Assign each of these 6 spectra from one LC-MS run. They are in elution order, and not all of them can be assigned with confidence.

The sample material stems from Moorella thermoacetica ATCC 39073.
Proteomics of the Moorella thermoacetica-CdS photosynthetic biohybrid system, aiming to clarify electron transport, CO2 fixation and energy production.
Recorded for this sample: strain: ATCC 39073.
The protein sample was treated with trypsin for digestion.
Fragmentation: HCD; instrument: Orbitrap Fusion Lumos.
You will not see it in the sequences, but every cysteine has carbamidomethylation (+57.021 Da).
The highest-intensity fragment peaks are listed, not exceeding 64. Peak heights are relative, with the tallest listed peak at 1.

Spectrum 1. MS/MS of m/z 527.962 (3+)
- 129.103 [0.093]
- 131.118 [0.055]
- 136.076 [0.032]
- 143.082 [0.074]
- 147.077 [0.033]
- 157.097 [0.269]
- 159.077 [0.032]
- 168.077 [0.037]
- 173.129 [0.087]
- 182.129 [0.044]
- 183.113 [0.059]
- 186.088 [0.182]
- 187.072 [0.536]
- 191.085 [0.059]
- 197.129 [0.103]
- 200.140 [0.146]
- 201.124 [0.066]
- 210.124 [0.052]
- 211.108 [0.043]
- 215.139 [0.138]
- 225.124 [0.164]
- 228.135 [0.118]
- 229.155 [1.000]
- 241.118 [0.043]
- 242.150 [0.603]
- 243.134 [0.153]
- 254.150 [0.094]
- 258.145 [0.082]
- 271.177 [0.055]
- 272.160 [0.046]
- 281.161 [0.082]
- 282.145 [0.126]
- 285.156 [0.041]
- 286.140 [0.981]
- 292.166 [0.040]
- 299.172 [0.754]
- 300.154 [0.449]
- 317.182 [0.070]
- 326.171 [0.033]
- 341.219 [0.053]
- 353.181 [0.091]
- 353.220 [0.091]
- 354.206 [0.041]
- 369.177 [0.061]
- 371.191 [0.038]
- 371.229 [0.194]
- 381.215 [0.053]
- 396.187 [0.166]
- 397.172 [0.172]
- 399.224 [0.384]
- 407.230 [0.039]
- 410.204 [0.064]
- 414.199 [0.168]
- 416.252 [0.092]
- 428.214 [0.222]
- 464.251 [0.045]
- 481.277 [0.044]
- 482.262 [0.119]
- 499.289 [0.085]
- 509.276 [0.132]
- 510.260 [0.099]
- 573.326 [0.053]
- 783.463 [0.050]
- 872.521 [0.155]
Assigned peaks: 872.521 [y8], 573.326 [y10-H2O++], 191.085 [a2], 136.076 [imm Y]
Peptide matches:
1. SMTVYKPITTLATR (0.50)
Measured neutral mass: 1580.864 Da

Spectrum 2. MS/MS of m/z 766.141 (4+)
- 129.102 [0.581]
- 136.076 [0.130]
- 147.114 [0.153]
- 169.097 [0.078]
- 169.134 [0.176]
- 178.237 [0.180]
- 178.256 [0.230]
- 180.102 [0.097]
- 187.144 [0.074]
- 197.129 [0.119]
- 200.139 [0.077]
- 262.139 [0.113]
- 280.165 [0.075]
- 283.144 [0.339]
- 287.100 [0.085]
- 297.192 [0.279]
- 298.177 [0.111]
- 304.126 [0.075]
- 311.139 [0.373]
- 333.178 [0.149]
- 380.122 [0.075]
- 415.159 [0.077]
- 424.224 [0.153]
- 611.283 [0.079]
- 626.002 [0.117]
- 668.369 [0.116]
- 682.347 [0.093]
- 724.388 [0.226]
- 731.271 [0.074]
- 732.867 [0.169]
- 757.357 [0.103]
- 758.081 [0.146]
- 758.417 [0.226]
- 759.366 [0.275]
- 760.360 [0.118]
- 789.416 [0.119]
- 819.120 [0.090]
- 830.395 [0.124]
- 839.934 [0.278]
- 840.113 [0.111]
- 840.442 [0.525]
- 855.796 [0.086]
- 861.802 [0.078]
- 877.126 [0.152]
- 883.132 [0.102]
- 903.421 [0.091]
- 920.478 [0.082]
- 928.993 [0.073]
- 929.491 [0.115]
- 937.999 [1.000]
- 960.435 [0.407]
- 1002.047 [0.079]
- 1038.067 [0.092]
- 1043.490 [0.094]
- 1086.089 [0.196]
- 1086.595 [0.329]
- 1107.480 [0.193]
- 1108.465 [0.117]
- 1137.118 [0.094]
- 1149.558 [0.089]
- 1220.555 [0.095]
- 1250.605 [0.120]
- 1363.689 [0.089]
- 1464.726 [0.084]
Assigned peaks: 147.114 [y1 +K], 262.139 [y2 +D], 333.178 [y3 +A], 830.395 [y8], 1149.558 [y10 +YR], 1250.605 [y11 +T], 1363.689 [y12 +L], 682.347 [y12++], 1464.726 [y13 +T], 732.867 [y13++], 789.416 [y14++ +L], 839.934 [y15++ +T], 937.999 [y17++ +PV], 1002.047 [y18++ +K], 668.369 [y18+++], 1086.089 [y20++ +PA], 758.081 [y21+++ +T], 840.113 [y23+++ +M(+15.99)V], 287.100 [b3 +GDN], 415.159 [b4 +Q], 129.102 [y1-H2O], 928.993 [y17-H2O++], 929.491 [y17-NH3++], 280.165 [int VTP-H2O], 297.192 [int PAK], 298.177 [int VTP], 136.076 [imm Y], 758.417 [y21+++ M+1], 840.442 [y23+++ M+1], 1086.595 [y20++ M+1]
Peptide matches:
1. GDNQQM(+15.99)VTPAKPVTLTLTYRPEGVDADK selected as M+1 (0.98)
Modifications: oxidation on M6; Measured neutral mass: 3060.535 Da (M+1 peak)

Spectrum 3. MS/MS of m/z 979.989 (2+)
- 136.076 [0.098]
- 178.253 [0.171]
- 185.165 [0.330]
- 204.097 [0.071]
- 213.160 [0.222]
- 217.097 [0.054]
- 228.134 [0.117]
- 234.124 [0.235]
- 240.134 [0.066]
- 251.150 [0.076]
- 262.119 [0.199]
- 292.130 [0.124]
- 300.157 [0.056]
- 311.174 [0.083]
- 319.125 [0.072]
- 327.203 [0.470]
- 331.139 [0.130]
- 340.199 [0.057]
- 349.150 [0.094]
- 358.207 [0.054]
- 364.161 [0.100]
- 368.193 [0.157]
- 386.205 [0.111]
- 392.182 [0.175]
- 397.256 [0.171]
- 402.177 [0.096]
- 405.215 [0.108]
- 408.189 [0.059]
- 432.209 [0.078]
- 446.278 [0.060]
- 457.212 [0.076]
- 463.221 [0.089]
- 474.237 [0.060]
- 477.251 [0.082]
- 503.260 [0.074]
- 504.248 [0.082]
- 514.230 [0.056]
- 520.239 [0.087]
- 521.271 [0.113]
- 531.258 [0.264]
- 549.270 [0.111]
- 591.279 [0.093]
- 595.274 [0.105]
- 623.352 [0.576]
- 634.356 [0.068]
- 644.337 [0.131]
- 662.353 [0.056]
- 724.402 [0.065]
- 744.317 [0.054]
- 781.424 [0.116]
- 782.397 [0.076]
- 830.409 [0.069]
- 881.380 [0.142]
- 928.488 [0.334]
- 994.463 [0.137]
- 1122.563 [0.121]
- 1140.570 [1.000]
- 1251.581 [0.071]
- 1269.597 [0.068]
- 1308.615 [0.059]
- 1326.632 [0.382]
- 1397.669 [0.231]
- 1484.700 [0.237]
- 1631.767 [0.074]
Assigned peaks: 397.256 [y3 +HIK], 623.352 [y5 +PE], 724.402 [y6 +T], 781.424 [y7 +G], 928.488 [y8 +F], 1140.570 [y10 +PD], 1326.632 [y12 +GE], 1397.669 [y13 +A], 1484.700 [y14 +S], 1631.767 [y15 +F], 213.160 [b2 +VI], 327.203 [b3 +N], 1122.563 [y10-H2O], 1308.615 [y12-H2O], 185.165 [a2], 228.134 [int IN], 234.124 [int NF-CO], 251.150 [int HI], 262.119 [int NF], 331.139 [int NFS-H2O], 349.150 [int NFS], 364.161 [int PEH]
Peptide matches:
1. VINFSAGEPDFGTPEHIK selected as M+1 (0.99)
Modifications: none; Measured neutral mass: 1957.963 Da (M+1 peak)

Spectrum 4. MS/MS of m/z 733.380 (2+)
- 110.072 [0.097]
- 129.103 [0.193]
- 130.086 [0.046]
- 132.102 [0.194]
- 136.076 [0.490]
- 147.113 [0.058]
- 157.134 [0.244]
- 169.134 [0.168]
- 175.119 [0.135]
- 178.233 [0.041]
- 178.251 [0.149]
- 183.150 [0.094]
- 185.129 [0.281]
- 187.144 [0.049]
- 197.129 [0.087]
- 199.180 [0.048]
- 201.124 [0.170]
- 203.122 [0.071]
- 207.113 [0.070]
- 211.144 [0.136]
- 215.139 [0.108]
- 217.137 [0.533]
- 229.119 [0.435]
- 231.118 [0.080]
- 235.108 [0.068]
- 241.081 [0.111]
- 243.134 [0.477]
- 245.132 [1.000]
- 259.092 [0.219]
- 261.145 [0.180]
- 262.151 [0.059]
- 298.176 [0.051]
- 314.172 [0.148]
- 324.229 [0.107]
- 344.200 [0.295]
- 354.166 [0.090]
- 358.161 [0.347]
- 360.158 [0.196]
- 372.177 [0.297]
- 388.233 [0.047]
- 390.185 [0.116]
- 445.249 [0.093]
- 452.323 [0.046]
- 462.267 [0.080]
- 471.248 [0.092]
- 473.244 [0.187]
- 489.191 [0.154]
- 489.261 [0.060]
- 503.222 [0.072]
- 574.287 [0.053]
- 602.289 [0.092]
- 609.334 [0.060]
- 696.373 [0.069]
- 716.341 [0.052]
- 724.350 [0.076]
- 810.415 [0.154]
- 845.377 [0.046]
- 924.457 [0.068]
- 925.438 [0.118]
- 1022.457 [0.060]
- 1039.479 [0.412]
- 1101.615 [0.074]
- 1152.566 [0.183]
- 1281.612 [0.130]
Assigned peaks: 175.119 [y1 +R], 262.151 [y2 +S], 462.267 [y4 +SI], 609.334 [y5 +F], 696.373 [y6 +S], 810.415 [y7 +N], 925.438 [y8 +N(+0.98)], 1039.479 [y9 +N], 1152.566 [y10 +I], 1281.612 [y11 +E], 185.129 [b2 +AL], 314.172 [b3 +E], 1022.457 [y9-NH3], 157.134 [a2]
Peptide matches:
1. ALEINN(+0.98)NSFSISR (0.60)
2. ALEIN(+0.98)NNSFSISR (0.30)
Measured neutral mass: 1464.745 Da

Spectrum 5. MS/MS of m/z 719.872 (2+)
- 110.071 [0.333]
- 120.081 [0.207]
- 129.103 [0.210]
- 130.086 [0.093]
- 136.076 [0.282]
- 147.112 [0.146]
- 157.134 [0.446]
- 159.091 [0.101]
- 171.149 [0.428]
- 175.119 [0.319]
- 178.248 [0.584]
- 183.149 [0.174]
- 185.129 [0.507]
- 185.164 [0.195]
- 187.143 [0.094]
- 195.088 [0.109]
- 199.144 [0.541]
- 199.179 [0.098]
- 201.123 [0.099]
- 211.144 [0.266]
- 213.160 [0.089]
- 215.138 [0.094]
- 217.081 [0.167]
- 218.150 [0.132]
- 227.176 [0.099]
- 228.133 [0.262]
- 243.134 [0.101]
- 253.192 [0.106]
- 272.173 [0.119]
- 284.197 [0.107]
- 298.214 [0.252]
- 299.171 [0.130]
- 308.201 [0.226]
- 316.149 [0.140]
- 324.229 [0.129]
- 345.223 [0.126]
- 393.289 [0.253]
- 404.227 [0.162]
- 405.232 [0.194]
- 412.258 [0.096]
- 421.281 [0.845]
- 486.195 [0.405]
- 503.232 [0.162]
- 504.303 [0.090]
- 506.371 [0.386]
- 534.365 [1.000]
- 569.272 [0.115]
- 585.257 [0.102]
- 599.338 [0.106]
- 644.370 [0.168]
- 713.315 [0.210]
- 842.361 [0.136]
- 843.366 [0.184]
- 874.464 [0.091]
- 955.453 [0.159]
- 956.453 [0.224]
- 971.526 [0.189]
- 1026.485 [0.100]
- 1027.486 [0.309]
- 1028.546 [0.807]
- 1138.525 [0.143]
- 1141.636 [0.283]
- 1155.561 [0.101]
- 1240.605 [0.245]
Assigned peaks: 486.195 [y5], 585.257 [y6 +V], 713.315 [y8 +GA], 842.361 [y9 +E], 955.453 [y10 +L], 1026.485 [y11 +A], 185.129 [b2 +AL], 284.197 [b3 +V], 412.258 [b4 +Q], 217.081 [y2-H2O], 569.272 [y12-NH3++], 157.134 [a2], 110.071 [imm H], 843.366 [y9 M+1], 956.453 [y10 M+1], 1027.486 [y11 M+1]
Peptide matches:
1. ALVQALEGAVHGGES selected as M+1 (0.99)
Modifications: none; Protein: L-seryl-tRNA(Sec) selenium transferase (selA, Q2RFK3); Measured neutral mass: 1437.729 Da (M+1 peak)

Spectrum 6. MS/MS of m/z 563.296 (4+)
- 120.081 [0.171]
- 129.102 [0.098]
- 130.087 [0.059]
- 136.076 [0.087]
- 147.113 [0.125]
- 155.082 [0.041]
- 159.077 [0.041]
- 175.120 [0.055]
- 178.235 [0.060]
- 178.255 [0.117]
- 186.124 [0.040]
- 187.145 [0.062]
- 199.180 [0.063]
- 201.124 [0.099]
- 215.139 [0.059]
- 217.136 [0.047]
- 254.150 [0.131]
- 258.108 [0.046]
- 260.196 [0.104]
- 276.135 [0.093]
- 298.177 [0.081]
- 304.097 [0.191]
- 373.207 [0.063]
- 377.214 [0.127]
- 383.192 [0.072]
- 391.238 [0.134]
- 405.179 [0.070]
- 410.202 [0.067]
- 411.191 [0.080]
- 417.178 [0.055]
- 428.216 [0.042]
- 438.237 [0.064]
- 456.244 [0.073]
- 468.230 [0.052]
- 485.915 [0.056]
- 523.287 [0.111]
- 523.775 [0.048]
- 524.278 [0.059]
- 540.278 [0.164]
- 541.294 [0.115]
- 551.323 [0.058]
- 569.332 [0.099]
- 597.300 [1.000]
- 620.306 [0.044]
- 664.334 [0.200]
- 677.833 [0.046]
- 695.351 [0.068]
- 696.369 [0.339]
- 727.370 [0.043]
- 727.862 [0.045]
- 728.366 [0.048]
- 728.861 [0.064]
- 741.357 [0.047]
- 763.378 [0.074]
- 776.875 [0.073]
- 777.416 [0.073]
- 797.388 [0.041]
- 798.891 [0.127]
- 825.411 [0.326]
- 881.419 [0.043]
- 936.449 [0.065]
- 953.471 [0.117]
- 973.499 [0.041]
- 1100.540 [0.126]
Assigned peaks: 147.113 [y1 +K], 260.196 [y2 +I], 391.238 [y3 +M], 664.334 [y6 +TGD], 777.416 [y7 +I], 727.862 [y13++], 763.378 [y14++ +A], 798.891 [y15++ +A], 428.216 [b4], 541.294 [b5 +L], 129.102 [y1-H2O], 130.087 [y1-NH3], 410.202 [b4-H2O], 411.191 [b4-NH3], 523.287 [b5-H2O], 524.278 [b5-NH3], 728.366 [b14-H2O++], 728.861 [b14-NH3++], 304.097 [int GDM], 417.178 [int GDMI]
Peptide matches:
1. QADILIAAVGKP(+15.99)ELITGDMIK + a calcium ion in place of two protons (+37.947 Da) (site open) (0.30)
2. QADILIAAVGKPELITGDM(+15.99)IK + a calcium ion in place of two protons (+37.947 Da) (site open) (0.10)
Measured neutral mass: 2249.155 Da